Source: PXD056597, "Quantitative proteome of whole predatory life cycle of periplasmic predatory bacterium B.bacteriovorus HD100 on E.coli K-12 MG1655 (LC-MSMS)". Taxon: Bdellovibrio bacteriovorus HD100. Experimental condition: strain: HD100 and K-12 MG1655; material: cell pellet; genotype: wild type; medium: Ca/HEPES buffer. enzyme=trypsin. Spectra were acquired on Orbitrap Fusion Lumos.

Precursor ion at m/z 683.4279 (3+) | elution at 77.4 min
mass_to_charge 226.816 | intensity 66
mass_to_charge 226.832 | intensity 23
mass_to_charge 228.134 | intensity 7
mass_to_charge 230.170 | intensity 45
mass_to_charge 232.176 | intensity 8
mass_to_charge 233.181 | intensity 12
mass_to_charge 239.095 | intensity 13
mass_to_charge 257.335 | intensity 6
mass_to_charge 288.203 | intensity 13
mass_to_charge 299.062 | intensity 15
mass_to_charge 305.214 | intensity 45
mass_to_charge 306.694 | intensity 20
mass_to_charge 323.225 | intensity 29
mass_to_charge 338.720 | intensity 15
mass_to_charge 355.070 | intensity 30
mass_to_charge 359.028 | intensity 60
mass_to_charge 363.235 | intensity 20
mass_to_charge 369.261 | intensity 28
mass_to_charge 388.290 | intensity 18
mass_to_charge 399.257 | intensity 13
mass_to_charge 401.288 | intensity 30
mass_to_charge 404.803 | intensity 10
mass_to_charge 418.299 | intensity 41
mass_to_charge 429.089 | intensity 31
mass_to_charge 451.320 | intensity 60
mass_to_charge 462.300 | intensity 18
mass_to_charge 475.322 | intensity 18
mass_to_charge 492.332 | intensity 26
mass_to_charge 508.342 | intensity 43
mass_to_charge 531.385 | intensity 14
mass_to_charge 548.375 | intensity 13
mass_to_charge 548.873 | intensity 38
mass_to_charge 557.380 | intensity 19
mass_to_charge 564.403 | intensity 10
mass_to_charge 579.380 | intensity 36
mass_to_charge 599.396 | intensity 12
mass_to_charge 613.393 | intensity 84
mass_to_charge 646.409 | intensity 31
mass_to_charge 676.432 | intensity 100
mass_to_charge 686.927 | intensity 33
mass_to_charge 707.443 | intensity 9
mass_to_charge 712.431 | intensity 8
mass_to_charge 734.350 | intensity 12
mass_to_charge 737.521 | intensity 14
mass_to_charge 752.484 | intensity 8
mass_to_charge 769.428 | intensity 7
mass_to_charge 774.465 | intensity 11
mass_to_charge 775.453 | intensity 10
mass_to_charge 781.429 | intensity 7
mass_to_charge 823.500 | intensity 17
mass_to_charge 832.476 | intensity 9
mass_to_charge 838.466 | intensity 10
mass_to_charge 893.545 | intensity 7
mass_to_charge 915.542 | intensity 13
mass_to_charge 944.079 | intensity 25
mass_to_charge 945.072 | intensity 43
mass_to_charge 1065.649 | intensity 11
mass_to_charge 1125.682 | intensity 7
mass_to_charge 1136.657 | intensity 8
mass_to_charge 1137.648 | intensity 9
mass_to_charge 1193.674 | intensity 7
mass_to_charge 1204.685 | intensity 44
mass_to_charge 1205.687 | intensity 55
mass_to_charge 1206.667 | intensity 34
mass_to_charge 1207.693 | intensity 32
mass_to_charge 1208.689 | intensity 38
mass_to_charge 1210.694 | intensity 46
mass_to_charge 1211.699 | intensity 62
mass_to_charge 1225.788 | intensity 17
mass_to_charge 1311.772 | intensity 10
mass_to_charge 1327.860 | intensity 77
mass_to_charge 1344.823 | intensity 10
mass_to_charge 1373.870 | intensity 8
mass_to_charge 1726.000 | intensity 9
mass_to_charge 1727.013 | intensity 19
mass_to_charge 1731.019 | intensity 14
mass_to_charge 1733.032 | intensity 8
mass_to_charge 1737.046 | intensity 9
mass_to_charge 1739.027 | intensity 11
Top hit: (tmtpro)-K(tmtpro)VFLEFPAGK(tmtpro) (confident, 99%)
Modified residues: a TMTpro tag on the N-terminus, a TMTpro tag on K1 and a TMTpro tag on K10
Elemental formula: C80[13C]21H161N15[15N]6O22
Matched intensity: 30%
Bonds covered: 8 of 9
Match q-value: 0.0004
Neutral mass: 2047.262 Da
Residues whose order the peaks leave open: V2-F3
Ions assigned: {"305.214": "whole tag", "338.720": "y4++", "369.261": "b1++", "451.320": "y1", "492.332": "b3++", "508.342": "y2", "548.873": "b4++", "579.380": "y3", "613.393": "b5++", "676.432": "y4", "686.927": "b6++", "737.521": "b1", "823.500": "y5", "1225.788": "b5", "1311.772": "y9"}